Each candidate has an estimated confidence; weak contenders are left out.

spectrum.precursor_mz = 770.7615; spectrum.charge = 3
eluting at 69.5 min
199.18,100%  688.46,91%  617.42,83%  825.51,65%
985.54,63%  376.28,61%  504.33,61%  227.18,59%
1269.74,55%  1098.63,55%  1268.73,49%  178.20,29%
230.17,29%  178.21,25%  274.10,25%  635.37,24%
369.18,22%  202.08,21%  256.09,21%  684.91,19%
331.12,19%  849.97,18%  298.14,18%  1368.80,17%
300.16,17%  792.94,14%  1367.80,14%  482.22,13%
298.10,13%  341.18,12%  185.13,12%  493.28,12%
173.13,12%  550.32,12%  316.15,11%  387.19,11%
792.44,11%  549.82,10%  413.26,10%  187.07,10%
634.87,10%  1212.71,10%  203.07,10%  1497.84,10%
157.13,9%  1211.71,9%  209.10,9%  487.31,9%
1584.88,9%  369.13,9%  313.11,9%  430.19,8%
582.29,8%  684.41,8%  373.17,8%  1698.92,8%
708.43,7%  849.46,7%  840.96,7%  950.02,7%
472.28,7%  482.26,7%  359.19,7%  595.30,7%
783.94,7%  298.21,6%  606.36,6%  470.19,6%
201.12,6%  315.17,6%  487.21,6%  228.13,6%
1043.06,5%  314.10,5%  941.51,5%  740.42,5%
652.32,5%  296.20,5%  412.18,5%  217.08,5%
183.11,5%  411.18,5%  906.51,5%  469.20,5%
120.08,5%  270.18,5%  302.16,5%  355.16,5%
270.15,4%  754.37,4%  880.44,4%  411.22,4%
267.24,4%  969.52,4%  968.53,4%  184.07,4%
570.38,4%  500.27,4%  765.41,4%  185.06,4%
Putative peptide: ILADSINSEVGILC(cam)HALQK(tmt) [confident, 99%]
Modified residues: carbamidomethylation on C14 and a TMT 6/10/11-plex tag on K19
Monoisotopic mass: 2309.2616 Da
Mass error: +0.5 ppm
Backbone bonds with an ion: 15 of 18
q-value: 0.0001
Species: Mus musculus
Peak annotations: int(LA-CO) at 157.13; int(SI-CO) at 173.13; int(SI-H2O) at 183.11; int(NS-H2O) at 184.07; int(DS-H2O) at 185.06; int(LA) at 185.13; int(AD) at 187.07; a2 at 199.18; int(SI) at 201.12; int(NS) at 202.08; int(DS) at 203.07; int(HA) at 209.10; int(SE) at 217.08; b2 at 227.18; int(IN) at 228.13; cleaved tag at 230.17; int(ADS-H2O) at 256.09; int(VGI) at 270.18; int(ADS) at 274.10; int(C(cam)H) at 298.10; int(DSI-H2O) at 298.14; b3 at 298.21; int(LAD) at 300.16; int(NSE-H2O) at 313.11; int(SIN) at 315.17; int(DSI) at 316.15; int(NSE) at 331.12; int(C(cam)HA) at 369.13; int(SEVG) at 373.17; y1 at 376.28; int(LADS) at 387.19; int(LC(cam)H) at 411.18; y5++ at 413.26; int(DSIN) at 430.19; a5 at 472.28; int(LC(cam)HA) at 482.22; b5-H2O at 482.26; y2-NH3 at 487.31; y6++ at 493.28; b5 at 500.27; y2 at 504.33; y7++ at 549.82; y7++ M+1 at 550.32; y8++ at 606.36; y3 at 617.42; y9++ at 634.87; y10++ at 684.41; y4 at 688.46; y12++ at 792.44; y12++ M+1 at 792.94; y5 at 825.51; y13-NH3++ at 840.96; y13++ at 849.46; y6-NH3 at 968.53; y6-NH3 M+1 at 969.52; y6 at 985.54; y7 at 1098.63; y8 at 1211.71; y8 M+1 at 1212.71; y9 at 1268.73; y9 M+1 at 1269.74; y10 at 1367.80; y10 M+1 at 1368.80

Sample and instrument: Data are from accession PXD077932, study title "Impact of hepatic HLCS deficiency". Derived from Mus musculus. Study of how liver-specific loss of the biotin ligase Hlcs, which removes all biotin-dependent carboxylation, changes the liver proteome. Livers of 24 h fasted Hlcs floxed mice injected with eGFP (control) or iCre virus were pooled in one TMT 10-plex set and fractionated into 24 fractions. The peptides result from digestion with trypsin. Which instrument and fragmentation? Orbitrap Fusion Lumos and HCD.